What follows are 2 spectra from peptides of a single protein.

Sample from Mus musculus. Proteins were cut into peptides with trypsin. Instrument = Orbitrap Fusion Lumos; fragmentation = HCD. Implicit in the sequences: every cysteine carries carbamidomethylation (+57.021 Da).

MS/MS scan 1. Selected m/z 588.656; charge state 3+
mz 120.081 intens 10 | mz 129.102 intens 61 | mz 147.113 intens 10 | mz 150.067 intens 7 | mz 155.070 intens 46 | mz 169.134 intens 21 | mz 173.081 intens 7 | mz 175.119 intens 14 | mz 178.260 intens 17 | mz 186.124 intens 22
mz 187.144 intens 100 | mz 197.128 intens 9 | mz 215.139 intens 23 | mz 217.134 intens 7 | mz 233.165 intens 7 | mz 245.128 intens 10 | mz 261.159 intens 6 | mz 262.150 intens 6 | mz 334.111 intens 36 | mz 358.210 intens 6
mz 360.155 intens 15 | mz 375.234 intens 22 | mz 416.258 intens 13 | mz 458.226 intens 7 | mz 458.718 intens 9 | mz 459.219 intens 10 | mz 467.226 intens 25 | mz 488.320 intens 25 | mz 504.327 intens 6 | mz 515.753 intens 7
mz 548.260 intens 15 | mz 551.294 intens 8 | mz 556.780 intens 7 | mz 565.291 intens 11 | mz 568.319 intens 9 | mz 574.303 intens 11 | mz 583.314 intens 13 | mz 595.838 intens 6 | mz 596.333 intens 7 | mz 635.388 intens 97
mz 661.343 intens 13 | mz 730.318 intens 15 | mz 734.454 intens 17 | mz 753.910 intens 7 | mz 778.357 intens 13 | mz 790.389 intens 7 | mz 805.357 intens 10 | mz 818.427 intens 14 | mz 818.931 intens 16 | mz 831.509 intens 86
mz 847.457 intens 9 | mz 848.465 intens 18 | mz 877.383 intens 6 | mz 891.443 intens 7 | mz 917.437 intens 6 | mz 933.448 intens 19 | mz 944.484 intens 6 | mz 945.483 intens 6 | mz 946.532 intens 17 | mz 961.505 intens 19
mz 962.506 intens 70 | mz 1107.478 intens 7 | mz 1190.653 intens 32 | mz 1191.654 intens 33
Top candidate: KMEGKPFDPVFILSR, secure
Ions assigned:
y5: 635.388
y7: 831.509
y10 M+1: 1191.654
y10: 1190.653
b8++: 467.226
y4: 488.320
y3: 375.234
b8: 933.448
y6: 734.454
y8: 946.532
internal-PFD: 360.155
b7: 818.427
y1: 175.119
y7++: 416.258
b5: 574.303
b10++: 565.291
imm. F: 120.081
y2-NH3: 245.128
b8-NH3++: 458.718
b8-H2O++: 458.226
b9++: 515.753
b10-NH3++: 556.780
y2: 262.150
y10++: 595.838
y3-NH3: 358.210

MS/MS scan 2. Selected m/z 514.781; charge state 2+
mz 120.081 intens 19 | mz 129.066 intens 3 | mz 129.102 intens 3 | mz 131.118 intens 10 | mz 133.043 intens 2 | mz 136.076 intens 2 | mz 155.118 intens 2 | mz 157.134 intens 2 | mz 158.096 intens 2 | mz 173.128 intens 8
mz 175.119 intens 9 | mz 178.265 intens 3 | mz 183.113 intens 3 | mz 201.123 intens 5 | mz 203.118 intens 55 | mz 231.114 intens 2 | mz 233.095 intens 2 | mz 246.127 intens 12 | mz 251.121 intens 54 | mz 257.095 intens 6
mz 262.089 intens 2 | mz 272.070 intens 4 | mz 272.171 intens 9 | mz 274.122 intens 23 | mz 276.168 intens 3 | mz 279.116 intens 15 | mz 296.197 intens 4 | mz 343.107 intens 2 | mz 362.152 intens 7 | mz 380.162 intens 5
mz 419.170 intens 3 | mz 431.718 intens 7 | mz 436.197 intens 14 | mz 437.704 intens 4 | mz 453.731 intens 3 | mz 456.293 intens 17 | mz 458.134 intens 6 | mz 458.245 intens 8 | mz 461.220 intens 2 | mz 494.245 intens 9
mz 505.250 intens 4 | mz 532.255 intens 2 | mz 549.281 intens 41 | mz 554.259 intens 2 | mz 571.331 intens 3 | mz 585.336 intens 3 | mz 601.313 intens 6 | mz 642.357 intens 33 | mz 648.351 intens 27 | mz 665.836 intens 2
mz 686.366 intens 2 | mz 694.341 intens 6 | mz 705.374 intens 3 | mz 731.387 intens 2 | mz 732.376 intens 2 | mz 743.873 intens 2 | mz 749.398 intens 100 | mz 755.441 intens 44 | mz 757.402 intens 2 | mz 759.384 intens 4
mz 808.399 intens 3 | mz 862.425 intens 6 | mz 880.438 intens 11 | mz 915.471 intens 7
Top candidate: LCLGEPLAR, secure
Ions assigned:
y7: 755.441
y6: 642.357
b2: 274.122
y4: 456.293
a2: 246.127
y1: 175.119
y8: 915.471
y5: 585.336
imm. C(cam): 133.043
Probable second peptide in the scan: FMTVLCTR, 2+, precursor 514.26. Ions: y2 276.168, b2 279.116, b3 380.162, y3 436.197, y4 549.281, y5 648.351, y6 749.398, y7 880.438

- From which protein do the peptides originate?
  Cytochrome P450 2F2 (Cyp2f2, P33267).

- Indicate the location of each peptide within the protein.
  KMEGKPFDPVFILSR (159-173), LCLGEPLAR (435-443).

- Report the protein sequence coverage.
  The sequence coverage is 24 of 491 residues, equal to 5%.